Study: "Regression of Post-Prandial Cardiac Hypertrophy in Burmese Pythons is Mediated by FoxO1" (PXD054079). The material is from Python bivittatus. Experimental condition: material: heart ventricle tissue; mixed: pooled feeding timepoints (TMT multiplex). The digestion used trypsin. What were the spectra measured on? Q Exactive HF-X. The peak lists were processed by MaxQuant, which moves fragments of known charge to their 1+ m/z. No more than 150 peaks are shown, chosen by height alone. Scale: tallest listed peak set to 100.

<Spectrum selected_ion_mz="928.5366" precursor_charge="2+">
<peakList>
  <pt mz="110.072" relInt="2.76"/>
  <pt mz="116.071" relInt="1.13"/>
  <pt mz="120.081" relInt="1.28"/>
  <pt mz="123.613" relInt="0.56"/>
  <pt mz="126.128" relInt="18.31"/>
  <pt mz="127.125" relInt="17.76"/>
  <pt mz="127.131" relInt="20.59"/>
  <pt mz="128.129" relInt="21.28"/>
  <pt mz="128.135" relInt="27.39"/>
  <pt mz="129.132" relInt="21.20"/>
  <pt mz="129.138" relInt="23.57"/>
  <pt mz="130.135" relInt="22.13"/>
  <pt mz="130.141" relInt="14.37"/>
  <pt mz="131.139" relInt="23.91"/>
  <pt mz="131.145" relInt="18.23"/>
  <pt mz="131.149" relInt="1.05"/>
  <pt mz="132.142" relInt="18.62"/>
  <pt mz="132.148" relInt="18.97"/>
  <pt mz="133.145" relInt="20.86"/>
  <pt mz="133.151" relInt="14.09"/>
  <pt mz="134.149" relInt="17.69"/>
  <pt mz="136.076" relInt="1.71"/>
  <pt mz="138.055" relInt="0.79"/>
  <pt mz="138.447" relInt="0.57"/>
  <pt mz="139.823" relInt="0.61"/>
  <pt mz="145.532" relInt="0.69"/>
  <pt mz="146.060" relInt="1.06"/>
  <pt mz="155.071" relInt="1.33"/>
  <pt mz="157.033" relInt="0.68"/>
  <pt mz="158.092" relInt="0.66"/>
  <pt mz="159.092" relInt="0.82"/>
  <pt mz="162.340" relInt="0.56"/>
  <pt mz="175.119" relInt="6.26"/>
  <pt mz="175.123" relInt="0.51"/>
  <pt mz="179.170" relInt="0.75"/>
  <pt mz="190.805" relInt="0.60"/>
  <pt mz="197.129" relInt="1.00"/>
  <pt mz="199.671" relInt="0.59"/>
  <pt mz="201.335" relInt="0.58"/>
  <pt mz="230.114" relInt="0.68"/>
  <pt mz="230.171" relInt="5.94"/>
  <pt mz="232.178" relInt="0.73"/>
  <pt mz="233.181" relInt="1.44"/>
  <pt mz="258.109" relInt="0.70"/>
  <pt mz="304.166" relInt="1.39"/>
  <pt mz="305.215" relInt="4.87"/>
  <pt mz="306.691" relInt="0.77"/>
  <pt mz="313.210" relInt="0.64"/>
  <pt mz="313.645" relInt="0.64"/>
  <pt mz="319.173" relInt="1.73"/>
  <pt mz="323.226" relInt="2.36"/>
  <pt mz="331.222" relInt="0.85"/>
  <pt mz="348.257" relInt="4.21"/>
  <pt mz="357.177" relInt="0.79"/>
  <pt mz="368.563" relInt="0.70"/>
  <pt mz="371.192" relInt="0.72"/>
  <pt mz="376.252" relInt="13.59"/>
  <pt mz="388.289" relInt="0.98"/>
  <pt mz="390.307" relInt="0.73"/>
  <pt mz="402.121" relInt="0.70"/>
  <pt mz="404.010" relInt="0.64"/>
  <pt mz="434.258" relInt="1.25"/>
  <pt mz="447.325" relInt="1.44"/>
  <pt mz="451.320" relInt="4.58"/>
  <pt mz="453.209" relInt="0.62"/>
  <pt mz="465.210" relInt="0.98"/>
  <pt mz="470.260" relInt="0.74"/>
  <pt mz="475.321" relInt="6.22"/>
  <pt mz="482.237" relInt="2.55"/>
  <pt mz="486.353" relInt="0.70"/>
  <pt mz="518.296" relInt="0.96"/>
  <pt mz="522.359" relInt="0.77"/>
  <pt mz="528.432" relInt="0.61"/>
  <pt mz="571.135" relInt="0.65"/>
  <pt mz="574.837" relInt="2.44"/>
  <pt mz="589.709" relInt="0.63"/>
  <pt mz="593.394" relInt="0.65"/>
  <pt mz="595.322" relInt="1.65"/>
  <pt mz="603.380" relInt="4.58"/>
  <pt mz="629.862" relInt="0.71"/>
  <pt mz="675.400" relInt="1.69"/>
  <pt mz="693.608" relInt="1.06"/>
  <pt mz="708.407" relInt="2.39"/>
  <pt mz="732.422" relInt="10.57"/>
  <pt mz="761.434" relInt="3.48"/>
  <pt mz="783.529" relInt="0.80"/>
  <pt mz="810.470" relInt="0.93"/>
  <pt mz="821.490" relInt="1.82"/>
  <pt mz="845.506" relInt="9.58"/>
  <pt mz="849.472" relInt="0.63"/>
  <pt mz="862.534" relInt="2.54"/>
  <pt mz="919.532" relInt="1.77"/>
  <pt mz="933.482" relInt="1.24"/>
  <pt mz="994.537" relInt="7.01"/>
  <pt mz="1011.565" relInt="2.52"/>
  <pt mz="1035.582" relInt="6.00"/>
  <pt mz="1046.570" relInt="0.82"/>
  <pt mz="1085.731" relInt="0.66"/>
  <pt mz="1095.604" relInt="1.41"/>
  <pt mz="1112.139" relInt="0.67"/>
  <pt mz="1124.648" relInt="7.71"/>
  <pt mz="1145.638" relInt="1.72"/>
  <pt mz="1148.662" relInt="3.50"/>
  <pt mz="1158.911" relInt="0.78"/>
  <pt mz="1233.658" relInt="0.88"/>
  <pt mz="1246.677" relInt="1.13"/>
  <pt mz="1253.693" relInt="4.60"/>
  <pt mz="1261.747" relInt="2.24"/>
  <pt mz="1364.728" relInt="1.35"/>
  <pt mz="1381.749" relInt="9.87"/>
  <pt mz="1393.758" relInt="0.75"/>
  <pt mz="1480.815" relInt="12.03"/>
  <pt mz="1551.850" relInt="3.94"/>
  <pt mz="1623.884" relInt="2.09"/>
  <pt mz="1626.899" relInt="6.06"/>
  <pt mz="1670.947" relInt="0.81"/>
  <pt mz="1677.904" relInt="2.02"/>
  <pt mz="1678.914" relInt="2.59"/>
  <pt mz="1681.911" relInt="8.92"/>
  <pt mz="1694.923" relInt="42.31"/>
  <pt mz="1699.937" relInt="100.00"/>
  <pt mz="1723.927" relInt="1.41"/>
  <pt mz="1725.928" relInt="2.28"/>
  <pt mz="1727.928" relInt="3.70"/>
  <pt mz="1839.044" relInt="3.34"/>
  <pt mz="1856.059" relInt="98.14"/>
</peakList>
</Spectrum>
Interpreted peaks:
126.13,tag reporter
127.13,tag reporter
127.13,tag reporter
128.13,tag reporter
128.14,tag reporter
129.13,tag reporter
129.14,tag reporter
130.14,tag reporter
130.14,tag reporter
131.14,tag reporter
131.15,tag reporter
131.15,tag reporter
132.14,tag reporter
132.15,tag reporter
133.15,tag reporter
133.15,tag reporter
134.15,tag reporter
136.08,Imm-Y
158.09,y(1)-NH3+
159.09,Imm-W
175.12,y(1)+
305.22,cleaved tag
319.17,y(3)+
348.26,a(1)+
357.18,VQE internal
371.19,QEL internal
376.25,b(1)+
447.33,a(2)+
465.21,y(4)-NH3+
470.26,VQEL internal
475.32,b(2)+
482.24,y(4)+
595.32,y(5)+
603.38,b(3)+
708.41,y(6)+
732.42,b(4)+
821.49,y(7)+
845.51,b(5)+
919.53,prec-H2O++
994.54,y(8)-NH3+
1011.57,y(8)+
1035.58,b(6)+
1124.65,y(9)+
1148.66,b(7)+
1253.69,y(10)+
1261.75,b(8)+
1364.73,y(11)-NH3+
1381.75,y(11)+
1480.82,y(12)+
1856.06,prec+
Best hit: (+304.21)-AVQELW(+3.99)ILLYGSR
Certainty: 90%
Modified residues: a TMTpro tag on the N-terminus and oxidation to kynurenine on W6
Chemical formula: C80[13C]7H139N19[15N]2O23
Theoretical neutral mass: 1855.0528 Da
Precursor mass error: +3.1 ppm
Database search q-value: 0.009
From protein: Enoyl-CoA delta isomerase 1, mitochondrial (ECI1, A0A9F2R561)
Order not shown by the fragments: G11-S12